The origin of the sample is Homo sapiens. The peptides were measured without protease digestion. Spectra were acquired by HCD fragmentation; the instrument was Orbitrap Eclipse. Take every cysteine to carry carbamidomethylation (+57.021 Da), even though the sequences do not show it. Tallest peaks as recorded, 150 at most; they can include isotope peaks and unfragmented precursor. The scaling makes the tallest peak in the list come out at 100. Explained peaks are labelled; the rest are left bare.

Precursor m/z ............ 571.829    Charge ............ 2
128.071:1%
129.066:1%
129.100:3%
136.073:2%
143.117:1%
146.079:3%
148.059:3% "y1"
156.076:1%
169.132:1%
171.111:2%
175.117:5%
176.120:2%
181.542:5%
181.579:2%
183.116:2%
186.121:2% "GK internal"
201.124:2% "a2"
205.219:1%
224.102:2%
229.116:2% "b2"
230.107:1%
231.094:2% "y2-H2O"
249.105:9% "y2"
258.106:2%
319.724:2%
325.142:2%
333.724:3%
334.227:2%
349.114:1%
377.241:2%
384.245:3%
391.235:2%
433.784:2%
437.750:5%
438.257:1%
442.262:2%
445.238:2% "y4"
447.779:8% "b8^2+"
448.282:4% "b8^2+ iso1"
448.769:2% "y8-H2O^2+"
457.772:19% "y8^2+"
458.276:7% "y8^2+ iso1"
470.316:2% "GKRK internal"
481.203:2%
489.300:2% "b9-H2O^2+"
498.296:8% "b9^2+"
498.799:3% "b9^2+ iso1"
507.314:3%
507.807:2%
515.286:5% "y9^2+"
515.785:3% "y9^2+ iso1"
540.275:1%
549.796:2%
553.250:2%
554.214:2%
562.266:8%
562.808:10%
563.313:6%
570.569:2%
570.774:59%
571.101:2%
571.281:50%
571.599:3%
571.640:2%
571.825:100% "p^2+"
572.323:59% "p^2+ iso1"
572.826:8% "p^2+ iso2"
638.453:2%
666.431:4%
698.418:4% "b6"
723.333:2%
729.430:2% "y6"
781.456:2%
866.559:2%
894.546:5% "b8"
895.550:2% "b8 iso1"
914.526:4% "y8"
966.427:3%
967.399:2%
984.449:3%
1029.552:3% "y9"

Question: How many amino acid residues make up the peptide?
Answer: It has 10 residues.

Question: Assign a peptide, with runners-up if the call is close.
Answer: LDGKRKPVTE (confidence 99%)

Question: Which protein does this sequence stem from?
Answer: Lactotransferrin (LTF, P02788), residues 595 to 604.

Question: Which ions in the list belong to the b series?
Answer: b2, b6, b8 and b9.